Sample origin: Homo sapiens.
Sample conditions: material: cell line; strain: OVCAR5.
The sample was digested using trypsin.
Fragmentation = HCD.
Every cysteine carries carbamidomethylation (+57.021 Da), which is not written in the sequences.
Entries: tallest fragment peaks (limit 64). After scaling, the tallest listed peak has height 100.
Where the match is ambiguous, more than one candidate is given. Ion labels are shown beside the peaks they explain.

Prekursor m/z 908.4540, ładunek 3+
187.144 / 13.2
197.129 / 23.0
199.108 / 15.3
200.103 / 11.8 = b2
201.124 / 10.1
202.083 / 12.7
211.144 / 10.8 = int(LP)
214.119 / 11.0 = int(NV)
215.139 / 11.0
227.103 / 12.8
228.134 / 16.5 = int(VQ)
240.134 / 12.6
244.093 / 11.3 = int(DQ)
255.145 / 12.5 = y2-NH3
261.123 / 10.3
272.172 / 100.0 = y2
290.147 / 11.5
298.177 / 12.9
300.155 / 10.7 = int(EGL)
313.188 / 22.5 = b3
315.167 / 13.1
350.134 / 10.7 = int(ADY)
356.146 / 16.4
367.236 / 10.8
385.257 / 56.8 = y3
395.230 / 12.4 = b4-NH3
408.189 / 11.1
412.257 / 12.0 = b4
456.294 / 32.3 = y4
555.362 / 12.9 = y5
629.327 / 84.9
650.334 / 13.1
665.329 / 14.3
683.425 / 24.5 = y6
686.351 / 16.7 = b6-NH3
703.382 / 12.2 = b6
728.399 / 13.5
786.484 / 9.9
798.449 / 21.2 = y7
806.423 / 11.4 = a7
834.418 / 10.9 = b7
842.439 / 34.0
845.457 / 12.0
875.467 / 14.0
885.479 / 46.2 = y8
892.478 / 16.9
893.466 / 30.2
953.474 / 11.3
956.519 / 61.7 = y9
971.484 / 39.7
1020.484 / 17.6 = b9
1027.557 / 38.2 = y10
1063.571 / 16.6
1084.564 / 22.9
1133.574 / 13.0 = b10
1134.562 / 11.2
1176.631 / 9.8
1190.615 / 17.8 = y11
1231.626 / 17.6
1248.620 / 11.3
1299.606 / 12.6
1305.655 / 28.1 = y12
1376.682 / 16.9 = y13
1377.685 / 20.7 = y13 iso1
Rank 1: QALVQYMEGLNVADYAASDQVALPR with an M+1 precursor
Confidence: 45%
Also possible: QALVQYMEGLN(+0.98)VADYAASDQVALPR (prob. 45%)
A deamidated peptide is hard to tell from a heavier isotope of the unmodified one.
Taxon: Homo sapiens; Observed mass: 2722.340 Da (M+1 peak)